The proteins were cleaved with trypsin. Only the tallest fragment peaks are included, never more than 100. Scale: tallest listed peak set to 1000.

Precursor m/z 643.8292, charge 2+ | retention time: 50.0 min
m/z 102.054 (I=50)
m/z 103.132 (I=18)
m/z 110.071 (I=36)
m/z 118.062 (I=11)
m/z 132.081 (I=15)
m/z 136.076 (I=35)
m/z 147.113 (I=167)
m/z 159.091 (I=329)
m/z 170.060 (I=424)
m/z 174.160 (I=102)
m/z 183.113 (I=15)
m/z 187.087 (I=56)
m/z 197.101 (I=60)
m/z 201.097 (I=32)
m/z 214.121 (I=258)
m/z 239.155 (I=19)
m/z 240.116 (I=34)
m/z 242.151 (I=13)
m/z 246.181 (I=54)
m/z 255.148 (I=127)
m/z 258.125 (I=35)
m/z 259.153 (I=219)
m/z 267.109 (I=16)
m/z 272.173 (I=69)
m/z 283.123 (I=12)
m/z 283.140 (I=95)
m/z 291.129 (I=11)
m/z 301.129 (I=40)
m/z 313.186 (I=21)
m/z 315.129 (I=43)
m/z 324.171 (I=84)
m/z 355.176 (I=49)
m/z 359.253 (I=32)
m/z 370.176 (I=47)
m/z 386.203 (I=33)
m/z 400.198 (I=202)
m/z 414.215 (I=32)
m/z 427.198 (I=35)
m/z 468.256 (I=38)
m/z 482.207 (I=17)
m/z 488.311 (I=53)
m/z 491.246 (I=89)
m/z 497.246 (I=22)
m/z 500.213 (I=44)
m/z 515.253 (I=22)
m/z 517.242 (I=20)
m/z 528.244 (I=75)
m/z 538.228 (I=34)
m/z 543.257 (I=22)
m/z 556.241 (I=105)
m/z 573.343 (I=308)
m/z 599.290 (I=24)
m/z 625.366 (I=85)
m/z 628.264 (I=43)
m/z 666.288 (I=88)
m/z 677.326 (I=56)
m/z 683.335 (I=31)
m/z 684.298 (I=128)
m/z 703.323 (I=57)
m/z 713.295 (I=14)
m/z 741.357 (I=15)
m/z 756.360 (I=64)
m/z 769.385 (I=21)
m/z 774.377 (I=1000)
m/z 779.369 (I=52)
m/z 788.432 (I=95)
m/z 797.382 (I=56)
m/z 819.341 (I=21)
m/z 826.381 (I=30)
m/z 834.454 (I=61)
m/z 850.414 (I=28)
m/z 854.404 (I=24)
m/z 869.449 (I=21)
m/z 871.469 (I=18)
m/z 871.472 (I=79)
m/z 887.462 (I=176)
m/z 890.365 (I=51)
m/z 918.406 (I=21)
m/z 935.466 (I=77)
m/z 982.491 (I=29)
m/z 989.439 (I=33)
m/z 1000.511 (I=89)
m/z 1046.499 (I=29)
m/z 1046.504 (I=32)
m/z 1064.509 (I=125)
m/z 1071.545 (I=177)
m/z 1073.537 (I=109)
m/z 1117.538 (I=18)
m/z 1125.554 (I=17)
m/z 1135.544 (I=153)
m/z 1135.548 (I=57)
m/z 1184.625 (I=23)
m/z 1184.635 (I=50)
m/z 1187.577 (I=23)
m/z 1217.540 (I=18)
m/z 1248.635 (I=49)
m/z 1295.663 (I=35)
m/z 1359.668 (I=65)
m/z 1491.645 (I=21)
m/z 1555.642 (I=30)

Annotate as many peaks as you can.
147.113 [y1 +K] | 491.246 [y4 +SEQ] | 677.326 [y5 +W] | 774.377 [y6 +P] | 887.462 [y7 +L] | 1073.537 [y8 +W] | 1187.577 [y9 +N] | 214.121 [b2 +VN] | 400.198 [b3 +W] | 386.203 [y3-H2O] | 756.360 [y6-H2O] | 869.449 [y7-H2O] | 414.215 [int(NWL)] | 500.213 [int(PWSE)] | 102.054 [imm E] | 159.091 [imm W]

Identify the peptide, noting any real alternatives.
VNWLPWSEQK
Est. probability: 99%
Alternatives: none

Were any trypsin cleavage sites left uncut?
No missed cleavages.

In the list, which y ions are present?
y1, y4, y5, y6, y7, y8 and y9.

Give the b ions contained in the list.
b2 and b3.